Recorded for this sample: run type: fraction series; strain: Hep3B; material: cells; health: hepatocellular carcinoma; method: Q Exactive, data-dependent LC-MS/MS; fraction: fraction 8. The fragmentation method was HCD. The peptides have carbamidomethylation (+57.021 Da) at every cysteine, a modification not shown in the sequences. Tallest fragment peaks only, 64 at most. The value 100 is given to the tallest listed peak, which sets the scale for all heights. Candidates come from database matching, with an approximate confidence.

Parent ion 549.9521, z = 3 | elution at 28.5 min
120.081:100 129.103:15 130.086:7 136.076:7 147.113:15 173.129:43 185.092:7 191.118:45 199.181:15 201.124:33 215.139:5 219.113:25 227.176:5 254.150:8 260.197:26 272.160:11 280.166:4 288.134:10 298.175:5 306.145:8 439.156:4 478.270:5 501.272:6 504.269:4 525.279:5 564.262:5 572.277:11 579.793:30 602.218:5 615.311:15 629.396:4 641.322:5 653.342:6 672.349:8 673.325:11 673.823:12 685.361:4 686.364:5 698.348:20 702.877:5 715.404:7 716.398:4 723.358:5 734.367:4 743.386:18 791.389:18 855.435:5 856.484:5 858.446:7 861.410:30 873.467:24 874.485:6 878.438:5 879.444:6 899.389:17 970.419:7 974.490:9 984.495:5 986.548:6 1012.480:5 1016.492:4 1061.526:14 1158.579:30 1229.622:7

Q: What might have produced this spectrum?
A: FASIAPSIYGHEDIK
Confidence: 99%

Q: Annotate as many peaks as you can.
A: 120.081 is Imm-F | 129.103 is y1-H2O | 130.086 is y1-NH3 | 136.076 is Imm-Y | 147.113 is y1 | 173.129 is int SI-CO | 185.092 is int PS | 191.118 is a2 | 201.124 is int SI | 219.113 is b2 | 254.150 is int ASI-H2O | 260.197 is y2 | 272.160 is int ASI | 280.166 is int PSI-H2O | 288.134 is b3-H2O | 298.175 is int PSI | 306.145 is b3 | 439.156 is int GHED | 504.269 is y4 | 579.793 is y10 2+ | 615.311 is y11 2+ | 641.322 is y5 | 698.348 is y6 | 861.410 is y7 | 974.490 is y8 | 1061.526 is y9 | 1158.579 is y10 | 1229.622 is y11

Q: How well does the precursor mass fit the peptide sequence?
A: +2.5 ppm, based on a calculated m/z of 549.9508.

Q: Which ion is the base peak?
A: The identity of the m/z 120.081 peak is Imm-F: the immonium ion of phenylalanine.